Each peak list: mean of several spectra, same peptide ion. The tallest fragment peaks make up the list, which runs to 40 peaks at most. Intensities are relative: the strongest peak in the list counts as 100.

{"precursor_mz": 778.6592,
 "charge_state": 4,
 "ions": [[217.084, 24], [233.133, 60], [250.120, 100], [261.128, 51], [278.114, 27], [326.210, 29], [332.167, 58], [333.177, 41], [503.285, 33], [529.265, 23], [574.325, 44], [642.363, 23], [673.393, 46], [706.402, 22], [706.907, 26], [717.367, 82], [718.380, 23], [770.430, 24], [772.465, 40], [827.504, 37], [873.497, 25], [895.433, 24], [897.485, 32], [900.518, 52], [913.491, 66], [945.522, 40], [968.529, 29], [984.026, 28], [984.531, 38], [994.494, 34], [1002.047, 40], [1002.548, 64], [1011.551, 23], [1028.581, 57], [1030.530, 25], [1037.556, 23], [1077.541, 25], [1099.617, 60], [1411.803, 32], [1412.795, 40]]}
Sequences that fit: {"NYDTYFAVVDRN(+0.98)LKPEGIFLLHTIGSK": 0.55}
Fragment assignments:
| m/z | ion |
|---|---|
| 250.120 | a2 |
| 278.114 | b2 |
| 642.363 | y6 |
| 706.402 | y13(2+) |
| 706.907 | y13(2+) 13C |
| 770.430 | y14(2+) |
| 873.497 | y23(3+) |
| 945.522 | y25(3+) |
| 1011.551 | y18-NH3(2+) |
| 1411.803 | y13 |
| 1412.795 | y13 13C |

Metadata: The specimen is from Escherichia coli. Fragmentation type: HCD.